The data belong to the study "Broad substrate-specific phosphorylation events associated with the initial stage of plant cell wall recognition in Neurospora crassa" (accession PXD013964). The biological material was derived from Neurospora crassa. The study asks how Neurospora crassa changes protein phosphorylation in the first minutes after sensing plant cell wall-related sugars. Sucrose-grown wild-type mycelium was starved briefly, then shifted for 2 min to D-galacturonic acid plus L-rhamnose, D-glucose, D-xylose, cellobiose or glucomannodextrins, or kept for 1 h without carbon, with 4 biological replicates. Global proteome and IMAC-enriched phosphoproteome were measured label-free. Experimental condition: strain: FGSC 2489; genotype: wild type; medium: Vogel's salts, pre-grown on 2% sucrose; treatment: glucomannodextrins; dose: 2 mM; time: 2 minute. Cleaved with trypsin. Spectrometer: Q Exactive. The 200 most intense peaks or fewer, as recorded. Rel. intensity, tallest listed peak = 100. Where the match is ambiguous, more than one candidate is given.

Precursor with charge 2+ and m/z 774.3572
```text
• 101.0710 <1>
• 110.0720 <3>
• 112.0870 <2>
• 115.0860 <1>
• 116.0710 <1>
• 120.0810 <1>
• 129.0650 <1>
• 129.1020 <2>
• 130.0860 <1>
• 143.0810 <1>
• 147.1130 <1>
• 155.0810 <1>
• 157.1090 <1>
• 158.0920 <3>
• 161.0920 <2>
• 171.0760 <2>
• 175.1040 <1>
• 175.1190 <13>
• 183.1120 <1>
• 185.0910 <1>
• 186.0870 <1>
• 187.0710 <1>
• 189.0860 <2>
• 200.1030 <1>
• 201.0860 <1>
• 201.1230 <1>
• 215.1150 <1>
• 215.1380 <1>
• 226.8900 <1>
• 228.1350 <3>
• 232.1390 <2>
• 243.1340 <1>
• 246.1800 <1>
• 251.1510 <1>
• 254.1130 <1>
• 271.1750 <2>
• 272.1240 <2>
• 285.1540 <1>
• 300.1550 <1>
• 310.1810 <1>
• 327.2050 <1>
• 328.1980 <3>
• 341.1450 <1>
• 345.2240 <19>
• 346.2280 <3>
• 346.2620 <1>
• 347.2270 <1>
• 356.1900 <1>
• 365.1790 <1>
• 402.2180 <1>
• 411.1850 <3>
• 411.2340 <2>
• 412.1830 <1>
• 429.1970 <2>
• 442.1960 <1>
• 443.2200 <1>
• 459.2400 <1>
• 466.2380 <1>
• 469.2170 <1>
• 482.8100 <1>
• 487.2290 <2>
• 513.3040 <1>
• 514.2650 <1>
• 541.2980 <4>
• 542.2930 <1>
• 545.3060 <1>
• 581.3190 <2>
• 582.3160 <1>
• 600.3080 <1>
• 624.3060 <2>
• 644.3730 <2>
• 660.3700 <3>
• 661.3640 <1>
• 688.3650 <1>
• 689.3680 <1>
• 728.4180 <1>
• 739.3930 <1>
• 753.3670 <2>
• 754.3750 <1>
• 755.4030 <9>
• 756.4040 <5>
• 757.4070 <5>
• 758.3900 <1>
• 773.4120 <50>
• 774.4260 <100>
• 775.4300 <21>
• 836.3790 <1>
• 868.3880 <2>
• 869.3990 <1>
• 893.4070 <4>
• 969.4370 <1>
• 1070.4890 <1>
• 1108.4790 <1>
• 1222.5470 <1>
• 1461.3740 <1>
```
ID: TSTSTTTN[Deamidated]GDSFTVK, probability 0.90
Mods: deamidation on N8
Monoisotopic mass: 1546.6999 Da
Share of listed intensity explained: 7%
Cleavages seen: 9 of 14
Source protein: Probable pyridoxal 5'-phosphate synthase subunit pdx-1 (pdx-1, Q9C1K6)
Residues: 2-16
Measured neutral mass: 1546.700 Da
Ions assigned: {"171.08": "b2-H2O", "129.10": "y1-H2O", "272.12": "b3-H2O", "161.09": "a2", "189.09": "b2", "753.37": "y7", "581.32": "y5", "868.39": "y8", "969.44": "y9", "347.23": "y3", "147.11": "y1", "1070.49": "y10", "130.09": "y1-NH3", "869.40": "y8 M+1", "754.38": "y7 M+1", "120.08": "immonium F", "246.18": "y2"}